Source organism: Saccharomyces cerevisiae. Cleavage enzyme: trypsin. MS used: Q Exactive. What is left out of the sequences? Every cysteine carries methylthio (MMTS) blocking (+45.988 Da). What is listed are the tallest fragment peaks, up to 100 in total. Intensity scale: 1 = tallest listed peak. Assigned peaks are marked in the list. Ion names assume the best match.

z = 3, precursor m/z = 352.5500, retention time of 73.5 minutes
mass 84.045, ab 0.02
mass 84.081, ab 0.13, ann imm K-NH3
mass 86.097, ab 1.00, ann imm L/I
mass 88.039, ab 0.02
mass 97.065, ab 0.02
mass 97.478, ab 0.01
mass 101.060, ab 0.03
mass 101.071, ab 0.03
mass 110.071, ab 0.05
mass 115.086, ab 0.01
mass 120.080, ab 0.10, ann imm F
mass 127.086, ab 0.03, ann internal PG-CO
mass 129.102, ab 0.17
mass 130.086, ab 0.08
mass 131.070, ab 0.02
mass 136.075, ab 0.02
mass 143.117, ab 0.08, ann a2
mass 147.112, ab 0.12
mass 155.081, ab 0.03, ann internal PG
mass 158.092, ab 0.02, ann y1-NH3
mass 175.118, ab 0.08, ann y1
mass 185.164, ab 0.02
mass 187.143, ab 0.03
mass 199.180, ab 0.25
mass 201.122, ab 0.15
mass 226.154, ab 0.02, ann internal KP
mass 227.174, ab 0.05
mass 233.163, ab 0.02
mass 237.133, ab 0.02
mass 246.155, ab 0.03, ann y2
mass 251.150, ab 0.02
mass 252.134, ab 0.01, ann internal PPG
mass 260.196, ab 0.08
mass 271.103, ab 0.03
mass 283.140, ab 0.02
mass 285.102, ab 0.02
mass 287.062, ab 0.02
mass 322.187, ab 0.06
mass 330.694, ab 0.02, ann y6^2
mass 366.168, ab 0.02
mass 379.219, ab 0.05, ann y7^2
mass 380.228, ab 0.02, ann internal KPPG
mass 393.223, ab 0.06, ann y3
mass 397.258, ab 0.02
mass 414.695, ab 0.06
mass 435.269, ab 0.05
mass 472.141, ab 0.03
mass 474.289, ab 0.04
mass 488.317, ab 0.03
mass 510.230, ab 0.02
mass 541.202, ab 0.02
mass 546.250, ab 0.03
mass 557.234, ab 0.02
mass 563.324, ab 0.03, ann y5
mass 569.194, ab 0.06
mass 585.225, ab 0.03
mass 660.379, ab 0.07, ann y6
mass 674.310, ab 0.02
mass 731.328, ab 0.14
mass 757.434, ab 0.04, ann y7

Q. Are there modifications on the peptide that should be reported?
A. No, none.

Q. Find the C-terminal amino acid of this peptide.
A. Arginine, symbol R.

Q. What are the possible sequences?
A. AVKPPGLFAR
Certainty: very high
Not ruled out: n/a

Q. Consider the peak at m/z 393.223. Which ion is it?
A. m/z 393.223 is y3: the last 3 residues (FAR), charge 1+.

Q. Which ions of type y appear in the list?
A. y1, y2, y3, y5, y6 and y7.

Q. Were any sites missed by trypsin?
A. No missed sites.